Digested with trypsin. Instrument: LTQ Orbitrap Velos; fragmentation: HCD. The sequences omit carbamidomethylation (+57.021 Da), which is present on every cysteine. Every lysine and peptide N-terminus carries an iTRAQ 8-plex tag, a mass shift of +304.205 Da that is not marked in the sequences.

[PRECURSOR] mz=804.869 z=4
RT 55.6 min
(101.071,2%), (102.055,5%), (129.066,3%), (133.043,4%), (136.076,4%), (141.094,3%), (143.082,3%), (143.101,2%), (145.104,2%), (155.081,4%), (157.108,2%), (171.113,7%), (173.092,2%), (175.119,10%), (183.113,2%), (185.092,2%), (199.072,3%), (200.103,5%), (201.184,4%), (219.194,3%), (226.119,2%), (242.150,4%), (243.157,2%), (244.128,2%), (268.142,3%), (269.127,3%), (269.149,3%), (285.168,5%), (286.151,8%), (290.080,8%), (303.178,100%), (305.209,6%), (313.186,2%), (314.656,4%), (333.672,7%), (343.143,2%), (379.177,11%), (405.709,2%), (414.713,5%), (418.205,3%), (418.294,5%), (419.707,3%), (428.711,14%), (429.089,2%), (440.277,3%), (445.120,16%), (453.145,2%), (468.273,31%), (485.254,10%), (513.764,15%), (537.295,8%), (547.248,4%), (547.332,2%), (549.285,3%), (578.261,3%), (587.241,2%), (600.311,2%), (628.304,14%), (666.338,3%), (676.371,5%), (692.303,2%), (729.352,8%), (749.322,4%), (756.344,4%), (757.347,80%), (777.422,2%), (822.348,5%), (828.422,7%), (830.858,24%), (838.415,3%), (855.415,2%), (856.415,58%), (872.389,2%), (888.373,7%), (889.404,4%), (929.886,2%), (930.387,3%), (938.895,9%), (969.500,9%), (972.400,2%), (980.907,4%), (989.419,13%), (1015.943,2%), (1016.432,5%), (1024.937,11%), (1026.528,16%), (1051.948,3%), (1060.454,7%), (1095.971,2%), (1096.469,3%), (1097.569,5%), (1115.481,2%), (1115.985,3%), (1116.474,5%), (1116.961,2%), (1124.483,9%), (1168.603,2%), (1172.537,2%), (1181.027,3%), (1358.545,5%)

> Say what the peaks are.
mz,ion
175.119,y1
303.178,y2
418.205,y3
547.248,y4
889.404,y7
578.261,y9^2+
692.303,y11^2+
749.322,y12^2+
830.858,y13^2+
888.373,y14^2+
938.895,y15^2+
989.419,y16^2+
1024.937,y17^2+
1060.454,y18^2+
1095.971,y19^2+
1124.483,y20^2+
1181.027,y21^2+
468.273,b1
628.304,b2
757.347,b3
856.415,b4
969.500,b5
1026.528,b6
1097.569,b7
1168.603,b8
157.108,y1-H2O
285.168,y2-H2O
286.151,y2-NH3
872.389,y7-NH3
822.348,y13-NH3^2+
929.886,y15-H2O^2+
930.387,y15-NH3^2+
980.907,y16-NH3^2+
1015.943,y17-H2O^2+
1016.432,y17-NH3^2+
1051.948,y18-NH3^2+
1115.481,y20-H2O^2+
1115.985,y20-NH3^2+
838.415,b4-H2O
440.277,a1
600.311,a2
729.352,a3
828.422,a4
129.066,internal-GA
143.082,internal-AA
155.081,internal-AT-H2O
171.113,internal-LG
173.092,internal-AT
200.103,internal-GAA
226.119,internal-AAT-H2O
242.150,internal-LGA
244.128,internal-AAT
290.080,internal-CE
313.186,internal-LGAA
101.071,immonium Q
102.055,immonium E
133.043,immonium C(cam)
136.076,immonium Y
305.209,intact tag
1096.469,y19^2+ isotope
1116.474,y20-NH3^2+ isotope
1116.961,y20-NH3^2+ 2nd isotope

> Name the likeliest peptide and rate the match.
YCEVLGAAATTDYNNNHEGREEDQR
Conf.: confident
Runners-up: none in contention

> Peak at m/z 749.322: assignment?
The ion at m/z 749.322 is y12^2+, corresponding to the last 12 residues (NNNHEGREEDQR), charge 2+.